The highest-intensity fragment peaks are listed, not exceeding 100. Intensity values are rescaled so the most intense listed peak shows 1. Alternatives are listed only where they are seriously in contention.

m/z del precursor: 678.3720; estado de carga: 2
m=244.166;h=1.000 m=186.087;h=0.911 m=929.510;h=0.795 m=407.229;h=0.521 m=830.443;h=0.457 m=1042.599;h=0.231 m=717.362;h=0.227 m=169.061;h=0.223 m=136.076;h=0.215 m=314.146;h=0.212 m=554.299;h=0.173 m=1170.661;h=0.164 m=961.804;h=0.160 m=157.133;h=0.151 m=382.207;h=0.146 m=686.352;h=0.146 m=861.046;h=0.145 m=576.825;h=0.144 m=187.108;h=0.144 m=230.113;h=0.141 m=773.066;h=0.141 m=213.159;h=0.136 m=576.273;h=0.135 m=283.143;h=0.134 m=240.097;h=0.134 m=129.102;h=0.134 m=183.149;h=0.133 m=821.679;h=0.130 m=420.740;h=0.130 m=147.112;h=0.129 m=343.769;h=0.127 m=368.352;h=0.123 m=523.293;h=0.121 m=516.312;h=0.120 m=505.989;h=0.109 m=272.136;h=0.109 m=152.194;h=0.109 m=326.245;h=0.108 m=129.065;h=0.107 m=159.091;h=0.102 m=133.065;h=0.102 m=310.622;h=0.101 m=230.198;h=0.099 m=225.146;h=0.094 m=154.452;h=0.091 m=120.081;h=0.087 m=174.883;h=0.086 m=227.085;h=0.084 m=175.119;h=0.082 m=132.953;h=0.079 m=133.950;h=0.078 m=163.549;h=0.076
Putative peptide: GQQLVLYFYPK
Confidence: near certain, 99%
Not ruled out: n/a
Modified residues: none; Chemical formula: C67H98N14O16; Mass error: +0.7 ppm; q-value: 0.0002; Precursor neutral mass: 1354.729 Da; Residues the ladder does not order: G1-Q2
Fragment assignments: 147.112 [y1], 244.166 [y2], 407.229 [y3], 554.299 [y4], 717.362 [y5], 830.443 [y6], 929.510 [y7], 1042.599 [y8], 1170.661 [y9], 186.087 [b2], 314.146 [b3], 129.102 [y1-H2O], 169.061 [b2-NH3], 213.159 [int LV], 326.245 [int LVL], 523.293 [int VLYF], 120.081 [immonium F], 136.076 [immonium Y]

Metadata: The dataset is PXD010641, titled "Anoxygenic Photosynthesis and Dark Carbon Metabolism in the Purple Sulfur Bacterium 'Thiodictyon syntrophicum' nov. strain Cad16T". The biological source of the sample is Candidatus Thiodictyon syntrophicum str. Cad16. Cell pellets lysed in sodium deoxycholate, sonicated, digested with iST kit; nanoLC C18 column, Q Exactive DDA, label-free quantification with MaxQuant. The sample: strain: Cad16T; genome: GCA_002813775.1; material: cells from in situ dialysis bag culture; medium: autotrophic Pfennig's medium II; setting: Lake Cadagno chemocline, in situ. The protease here was trypsin. Precursors were fragmented using HCD; instrument: Q Exactive.